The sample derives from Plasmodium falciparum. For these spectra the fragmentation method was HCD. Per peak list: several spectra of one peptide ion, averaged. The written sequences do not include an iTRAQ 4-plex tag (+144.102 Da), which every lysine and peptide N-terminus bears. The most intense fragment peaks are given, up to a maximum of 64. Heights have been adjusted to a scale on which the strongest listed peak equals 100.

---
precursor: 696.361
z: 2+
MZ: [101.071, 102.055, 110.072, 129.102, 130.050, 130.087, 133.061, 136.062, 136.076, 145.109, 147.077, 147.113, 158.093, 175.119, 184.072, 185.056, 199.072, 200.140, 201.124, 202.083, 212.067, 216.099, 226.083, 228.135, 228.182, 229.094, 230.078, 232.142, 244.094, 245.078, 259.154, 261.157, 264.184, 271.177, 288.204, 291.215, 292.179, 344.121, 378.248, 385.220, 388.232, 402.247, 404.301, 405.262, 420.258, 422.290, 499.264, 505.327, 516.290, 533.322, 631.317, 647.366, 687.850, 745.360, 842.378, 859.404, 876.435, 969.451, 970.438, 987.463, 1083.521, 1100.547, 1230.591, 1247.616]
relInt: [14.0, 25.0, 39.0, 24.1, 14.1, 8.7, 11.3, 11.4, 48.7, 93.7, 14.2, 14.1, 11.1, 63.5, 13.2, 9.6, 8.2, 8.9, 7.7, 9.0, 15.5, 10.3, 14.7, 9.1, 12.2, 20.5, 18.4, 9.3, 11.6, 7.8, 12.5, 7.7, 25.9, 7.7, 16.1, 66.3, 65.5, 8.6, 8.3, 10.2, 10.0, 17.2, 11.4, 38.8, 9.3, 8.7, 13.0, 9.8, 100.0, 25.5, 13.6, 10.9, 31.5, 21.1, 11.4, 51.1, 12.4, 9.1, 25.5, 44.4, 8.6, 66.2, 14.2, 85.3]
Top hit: FLQNNDNNIR
Confidence in the match: 99%
Theoretical neutral mass: 1390.7075 Da | Explained intensity: 61% | Bond coverage: 9 of 9 | Residues whose order the peaks leave open: none
Explained peaks:
ion	m/z
y4	516.290
tag ion	145.109
y9	1100.547
b1	292.179
y1	175.119
y7	859.404
y8	987.463
b2	405.262
prec-NH3++	687.850
a1	264.184
y8-NH3	970.438
b3	533.322
y6	745.360
internal NN	229.094
internal ND	230.078
y3	402.247
y2	288.204
imm(Q)	101.071
y5	631.317
y4-NH3	499.264
b6	876.435
y7-NH3	842.378
y1-NH3	158.093
b4	647.366
y3-NH3	385.220
a3	505.327
internal NI	228.135
y8-H2O	969.451
internal ND-CO	202.083
internal NI-CO	200.140
y9-NH3	1083.521
internal NND	344.121
y2-NH3	271.177